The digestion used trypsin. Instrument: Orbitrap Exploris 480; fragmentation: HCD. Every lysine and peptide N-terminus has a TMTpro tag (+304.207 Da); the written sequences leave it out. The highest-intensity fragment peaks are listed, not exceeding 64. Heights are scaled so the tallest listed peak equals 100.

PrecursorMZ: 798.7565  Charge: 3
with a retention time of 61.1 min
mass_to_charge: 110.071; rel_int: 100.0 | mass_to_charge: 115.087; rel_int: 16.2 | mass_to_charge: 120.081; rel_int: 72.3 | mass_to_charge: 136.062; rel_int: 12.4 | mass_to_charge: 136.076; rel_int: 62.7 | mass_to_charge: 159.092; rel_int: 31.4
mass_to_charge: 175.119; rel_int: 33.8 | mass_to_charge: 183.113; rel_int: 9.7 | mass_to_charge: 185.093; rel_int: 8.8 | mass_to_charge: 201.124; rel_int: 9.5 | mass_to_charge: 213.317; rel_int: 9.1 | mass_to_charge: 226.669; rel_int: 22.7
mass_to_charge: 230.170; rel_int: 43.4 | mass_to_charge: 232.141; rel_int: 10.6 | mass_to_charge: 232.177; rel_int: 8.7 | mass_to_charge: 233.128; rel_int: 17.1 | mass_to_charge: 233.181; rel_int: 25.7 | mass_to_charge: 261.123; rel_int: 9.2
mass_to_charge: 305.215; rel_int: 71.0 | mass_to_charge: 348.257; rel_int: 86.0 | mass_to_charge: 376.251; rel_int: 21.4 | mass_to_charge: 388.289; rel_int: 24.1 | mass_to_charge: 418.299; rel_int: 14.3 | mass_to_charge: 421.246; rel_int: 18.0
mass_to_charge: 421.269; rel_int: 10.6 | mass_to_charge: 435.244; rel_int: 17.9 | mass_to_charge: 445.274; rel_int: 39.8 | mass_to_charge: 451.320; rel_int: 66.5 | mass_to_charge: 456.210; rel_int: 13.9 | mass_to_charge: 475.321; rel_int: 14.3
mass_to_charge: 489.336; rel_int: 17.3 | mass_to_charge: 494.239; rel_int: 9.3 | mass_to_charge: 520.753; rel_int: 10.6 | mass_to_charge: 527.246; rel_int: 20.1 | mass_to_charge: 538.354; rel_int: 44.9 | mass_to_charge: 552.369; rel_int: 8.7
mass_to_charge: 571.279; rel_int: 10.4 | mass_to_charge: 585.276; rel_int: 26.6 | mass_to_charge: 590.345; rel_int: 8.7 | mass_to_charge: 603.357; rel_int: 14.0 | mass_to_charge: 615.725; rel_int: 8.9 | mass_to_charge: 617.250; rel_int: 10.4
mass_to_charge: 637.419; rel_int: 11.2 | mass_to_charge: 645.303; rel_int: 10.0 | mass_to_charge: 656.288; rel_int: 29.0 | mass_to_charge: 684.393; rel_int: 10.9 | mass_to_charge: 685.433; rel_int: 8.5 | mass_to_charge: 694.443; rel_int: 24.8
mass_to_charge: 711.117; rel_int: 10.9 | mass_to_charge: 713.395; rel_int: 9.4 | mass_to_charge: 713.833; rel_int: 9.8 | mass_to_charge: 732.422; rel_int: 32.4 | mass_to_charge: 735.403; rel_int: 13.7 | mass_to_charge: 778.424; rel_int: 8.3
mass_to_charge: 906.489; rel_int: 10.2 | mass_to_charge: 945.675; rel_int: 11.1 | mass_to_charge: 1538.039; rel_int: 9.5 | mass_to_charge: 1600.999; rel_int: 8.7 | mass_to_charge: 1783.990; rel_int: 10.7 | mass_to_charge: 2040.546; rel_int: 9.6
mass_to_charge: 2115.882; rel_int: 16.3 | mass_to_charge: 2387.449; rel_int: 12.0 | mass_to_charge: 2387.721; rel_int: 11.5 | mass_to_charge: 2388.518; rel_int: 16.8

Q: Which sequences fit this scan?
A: C(+47.98)AEIDREMISSLGVSK
Assignment confidence: 0.90

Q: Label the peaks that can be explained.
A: 451.320: y1, 538.354: y2, 637.419: y3, 694.443: y4, 456.210: b1, 527.246: b2, 656.288: b3, 520.753: b6(2+), 585.276: b7(2+), 305.215: whole tag

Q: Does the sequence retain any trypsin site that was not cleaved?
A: 1, after R6.

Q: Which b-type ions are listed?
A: b1, b2, b3, b6 and b7.

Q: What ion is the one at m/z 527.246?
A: You are looking at b2 at m/z 527.246, which corresponds to the first 2 residues (CA), charge 1+.

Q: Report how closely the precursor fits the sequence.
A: Calculated m/z: 798.7549; error: +2.1 ppm.